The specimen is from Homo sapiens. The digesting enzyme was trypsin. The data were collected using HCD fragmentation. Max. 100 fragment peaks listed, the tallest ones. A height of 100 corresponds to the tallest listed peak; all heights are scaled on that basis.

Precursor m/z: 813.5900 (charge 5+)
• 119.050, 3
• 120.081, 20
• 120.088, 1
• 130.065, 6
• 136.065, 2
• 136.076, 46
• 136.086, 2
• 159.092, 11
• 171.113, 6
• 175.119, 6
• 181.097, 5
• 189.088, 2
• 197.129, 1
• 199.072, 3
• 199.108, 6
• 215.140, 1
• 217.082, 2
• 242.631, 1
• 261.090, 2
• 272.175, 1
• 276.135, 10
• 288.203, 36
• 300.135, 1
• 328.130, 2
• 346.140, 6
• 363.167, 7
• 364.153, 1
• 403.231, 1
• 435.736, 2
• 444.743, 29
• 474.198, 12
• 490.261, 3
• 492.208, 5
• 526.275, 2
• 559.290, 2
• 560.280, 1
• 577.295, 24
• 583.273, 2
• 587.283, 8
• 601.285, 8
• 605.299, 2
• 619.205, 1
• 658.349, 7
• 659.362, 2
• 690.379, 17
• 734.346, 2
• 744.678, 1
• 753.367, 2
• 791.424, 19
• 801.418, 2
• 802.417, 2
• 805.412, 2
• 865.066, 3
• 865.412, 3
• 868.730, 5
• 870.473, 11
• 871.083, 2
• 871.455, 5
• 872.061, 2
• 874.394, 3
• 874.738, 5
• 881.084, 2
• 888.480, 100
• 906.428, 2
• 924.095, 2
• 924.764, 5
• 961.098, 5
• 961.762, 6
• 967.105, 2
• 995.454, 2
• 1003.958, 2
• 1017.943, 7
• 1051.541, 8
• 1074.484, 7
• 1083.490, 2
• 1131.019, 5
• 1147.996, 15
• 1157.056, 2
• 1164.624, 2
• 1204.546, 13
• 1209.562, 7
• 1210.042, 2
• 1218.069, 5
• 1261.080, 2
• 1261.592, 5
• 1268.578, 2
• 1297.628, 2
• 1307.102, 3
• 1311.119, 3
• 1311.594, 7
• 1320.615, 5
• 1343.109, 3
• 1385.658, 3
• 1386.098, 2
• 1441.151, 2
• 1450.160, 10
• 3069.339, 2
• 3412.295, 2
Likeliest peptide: ESFQIFLDELHEHGQLHSMSSWMELYPTISSDIR at M+1 (85%) or anything else (15%)
Mods: none; Molecular formula: C181H268N46O57S2; Intensity explained: 73%; Precursor neutral mass: 4062.914 Da (M+1 peak)
Annotated peaks:
m/z 120.081: immonium F
m/z 136.076: immonium Y
m/z 159.092: immonium W
m/z 171.113: internal PT-CO
m/z 175.119: y1
m/z 181.097: internal PT-H2O
m/z 189.088: a2
m/z 197.129: internal TI-H2O
m/z 199.072: b2-H2O
m/z 199.108: internal PT
m/z 215.140: internal TI
m/z 217.082: b2
m/z 261.090: internal ME
m/z 276.135: internal FQ
m/z 288.203: y2
m/z 346.140: b3-H2O
m/z 363.167: internal SFQ
m/z 364.153: b3
m/z 403.231: y3
m/z 435.736: y8-H2O^2+
m/z 444.743: y8^2+
m/z 474.198: b4-H2O
m/z 490.261: y4
m/z 492.208: b4
m/z 526.275: y9^2+
m/z 559.290: y5-H2O
m/z 577.295: y5
m/z 587.283: b5-H2O
m/z 601.285: internal PTISSD
m/z 605.299: b5
m/z 690.379: y6
m/z 734.346: b6-H2O
m/z 791.424: y7
m/z 870.473: y8-H2O
m/z 871.455: y8-NH3
m/z 888.480: y8
m/z 924.095: b23^3+
m/z 967.105: b24^3+
m/z 1051.541: y9
m/z 1131.019: b19-H2O^2+
m/z 1164.624: y10
m/z 1218.069: b21-H2O^2+
m/z 1311.594: b22-NH3^2+
m/z 1441.151: b24-H2O^2+
m/z 1450.160: b24^2+